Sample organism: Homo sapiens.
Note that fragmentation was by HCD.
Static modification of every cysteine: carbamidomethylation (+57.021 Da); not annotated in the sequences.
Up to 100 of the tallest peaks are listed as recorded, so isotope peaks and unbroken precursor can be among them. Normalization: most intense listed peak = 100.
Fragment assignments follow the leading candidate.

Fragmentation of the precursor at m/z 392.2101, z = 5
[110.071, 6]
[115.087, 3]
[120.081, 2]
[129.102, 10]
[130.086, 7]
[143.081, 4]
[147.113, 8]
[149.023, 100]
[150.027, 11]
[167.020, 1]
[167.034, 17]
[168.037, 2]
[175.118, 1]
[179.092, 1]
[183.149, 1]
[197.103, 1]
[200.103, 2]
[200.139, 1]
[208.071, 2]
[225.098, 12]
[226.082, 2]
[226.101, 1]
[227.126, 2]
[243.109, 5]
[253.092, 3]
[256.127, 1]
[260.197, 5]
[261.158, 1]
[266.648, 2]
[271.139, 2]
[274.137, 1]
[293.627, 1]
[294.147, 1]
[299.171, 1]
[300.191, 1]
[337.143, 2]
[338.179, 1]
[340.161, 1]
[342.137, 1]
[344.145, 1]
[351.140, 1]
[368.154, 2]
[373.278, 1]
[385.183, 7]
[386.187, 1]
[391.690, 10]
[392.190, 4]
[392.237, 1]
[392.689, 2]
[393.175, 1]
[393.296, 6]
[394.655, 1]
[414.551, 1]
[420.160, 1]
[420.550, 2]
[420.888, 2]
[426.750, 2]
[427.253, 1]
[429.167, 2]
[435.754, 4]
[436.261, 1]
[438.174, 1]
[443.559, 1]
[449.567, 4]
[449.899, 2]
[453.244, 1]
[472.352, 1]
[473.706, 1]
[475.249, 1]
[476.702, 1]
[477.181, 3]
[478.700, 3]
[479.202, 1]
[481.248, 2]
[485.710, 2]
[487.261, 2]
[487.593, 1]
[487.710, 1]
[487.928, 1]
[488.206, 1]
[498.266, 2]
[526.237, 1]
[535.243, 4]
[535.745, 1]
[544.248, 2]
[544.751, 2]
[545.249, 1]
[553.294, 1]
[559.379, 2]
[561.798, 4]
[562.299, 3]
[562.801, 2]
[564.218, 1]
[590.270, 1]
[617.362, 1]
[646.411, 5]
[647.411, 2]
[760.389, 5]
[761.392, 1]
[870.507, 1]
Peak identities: 110.07 immonium H, 115.09 a2, 129.10 y1-H2O, 130.09 y1-NH3, 143.08 b2, 147.11 y1, 256.13 int(SSV-H2O), 260.20 y2, 271.14 b3, 274.14 int(SSV), 300.19 int(SVI), 338.18 int(LSH), 368.15 b4-NH3, 373.28 y3, 385.18 b4, 386.19 b4 iso1, 420.55 y11(3+), 420.89 y11(3+) iso1, 426.75 y8-H2O(2+), 427.25 y8-H2O(2+) iso1, 435.75 y8(2+), 449.57 y12(3+), 449.90 y12(3+) iso1, 472.35 y4, 477.18 int(SHHD), 487.26 y13(3+), 487.59 y13(3+) iso1, 487.93 y13(3+) iso2, 498.27 b5, 559.38 y5, 561.80 y10(2+), 562.30 y10(2+) iso1, 562.80 y10(2+) iso2, 646.41 y6, 647.41 y6 iso1, 870.51 y8
Peptide call: AAQNLLSHHDSHSSVILK, probability 99%
Modified residues: none | Molecular formula: C84H137N27O27 | Calculated monoisotopic mass: 1956.0177 Da | Precursor error: -1.8 ppm | Explained intensity: 30% | Cleavages seen: 14 of 17 | Protein match: Cyclin-T1 (CCNT1, O60563) | Observed mass: 1956.014 Da